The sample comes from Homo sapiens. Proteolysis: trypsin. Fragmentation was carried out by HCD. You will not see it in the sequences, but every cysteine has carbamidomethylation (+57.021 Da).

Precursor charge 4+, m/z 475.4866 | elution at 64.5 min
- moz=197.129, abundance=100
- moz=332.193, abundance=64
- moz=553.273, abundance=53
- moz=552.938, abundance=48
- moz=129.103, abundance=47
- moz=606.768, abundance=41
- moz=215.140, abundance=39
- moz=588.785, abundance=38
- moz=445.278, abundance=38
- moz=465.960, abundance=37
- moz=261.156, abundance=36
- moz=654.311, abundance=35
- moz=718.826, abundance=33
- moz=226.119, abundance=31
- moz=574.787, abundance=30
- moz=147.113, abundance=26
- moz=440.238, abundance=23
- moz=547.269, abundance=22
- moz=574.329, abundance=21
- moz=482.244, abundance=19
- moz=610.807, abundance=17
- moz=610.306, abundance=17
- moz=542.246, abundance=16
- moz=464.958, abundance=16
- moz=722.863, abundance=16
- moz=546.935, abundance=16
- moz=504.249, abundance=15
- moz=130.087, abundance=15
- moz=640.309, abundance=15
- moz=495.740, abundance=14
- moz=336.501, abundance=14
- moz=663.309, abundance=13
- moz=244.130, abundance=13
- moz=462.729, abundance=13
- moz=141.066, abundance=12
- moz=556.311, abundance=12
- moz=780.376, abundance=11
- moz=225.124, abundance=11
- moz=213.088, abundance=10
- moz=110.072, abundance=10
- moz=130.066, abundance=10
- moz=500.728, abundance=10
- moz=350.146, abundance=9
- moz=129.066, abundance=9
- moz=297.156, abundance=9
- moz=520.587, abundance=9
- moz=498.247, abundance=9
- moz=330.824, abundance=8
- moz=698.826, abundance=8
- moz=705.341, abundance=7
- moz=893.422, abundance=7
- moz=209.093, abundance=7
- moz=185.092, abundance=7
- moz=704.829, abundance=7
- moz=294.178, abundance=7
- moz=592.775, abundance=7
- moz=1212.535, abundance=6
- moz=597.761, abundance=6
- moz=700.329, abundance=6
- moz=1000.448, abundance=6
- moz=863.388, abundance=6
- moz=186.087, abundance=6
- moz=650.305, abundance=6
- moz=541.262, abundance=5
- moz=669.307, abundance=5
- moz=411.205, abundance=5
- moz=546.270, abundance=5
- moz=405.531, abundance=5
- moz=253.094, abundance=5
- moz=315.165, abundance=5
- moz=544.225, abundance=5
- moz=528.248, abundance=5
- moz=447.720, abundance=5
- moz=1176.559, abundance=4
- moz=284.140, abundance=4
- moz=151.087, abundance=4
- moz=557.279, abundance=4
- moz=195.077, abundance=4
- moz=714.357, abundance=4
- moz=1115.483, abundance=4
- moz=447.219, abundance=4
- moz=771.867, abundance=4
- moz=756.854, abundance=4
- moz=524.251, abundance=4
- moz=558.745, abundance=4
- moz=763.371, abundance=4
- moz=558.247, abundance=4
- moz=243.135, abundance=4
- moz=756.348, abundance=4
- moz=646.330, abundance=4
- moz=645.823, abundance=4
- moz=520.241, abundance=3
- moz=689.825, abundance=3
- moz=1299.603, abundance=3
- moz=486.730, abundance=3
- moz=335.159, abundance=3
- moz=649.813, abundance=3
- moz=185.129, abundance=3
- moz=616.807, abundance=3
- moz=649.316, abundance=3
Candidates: {"ELPDHYRPWMEIANK": 0.99}
PTMs: none | Chemical formula: C86H127N23O24S | Calculated mass: 1897.9145 Da | Share of listed intensity explained: 55% | Species: Homo sapiens | Observed mass: 1897.917 Da | Order not shown by the fragments: E1-L2, H5-M10
Identified fragments: {"110.072": "imm(H)", "129.103": "y1-H2O", "130.087": "y1-NH3", "147.113": "y1", "185.092": "int. PD-CO", "185.129": "int. IA", "186.087": "int. AN", "213.088": "int. PD", "215.140": "a2", "225.124": "b2-H2O", "243.135": "b2", "244.130": "y2-NH3", "253.094": "int. DH", "261.156": "y2", "284.140": "int. PW", "315.165": "y3-NH3", "332.193": "y3", "350.146": "int. PDH", "440.238": "int. RPW", "445.278": "y4", "447.219": "b7-H2O++", "482.244": "y11+++", "495.740": "b8-H2O++", "520.587": "y12+++", "544.225": "int. PWME", "546.935": "b13+++", "547.269": "b13+++ 13C", "552.938": "y13+++", "553.273": "y13+++ 13C", "556.311": "y5-H2O", "588.785": "b9-H2O++", "645.823": "y10-NH3++", "646.330": "y10-NH3++ 13C", "654.311": "b10-H2O++", "663.309": "b10++", "669.307": "int. PDHYR", "714.357": "y11-NH3++", "718.826": "b11-H2O++", "722.863": "y11++", "771.867": "y12-NH3++", "780.376": "y12++", "893.422": "b7-H2O", "1176.559": "b9-H2O"}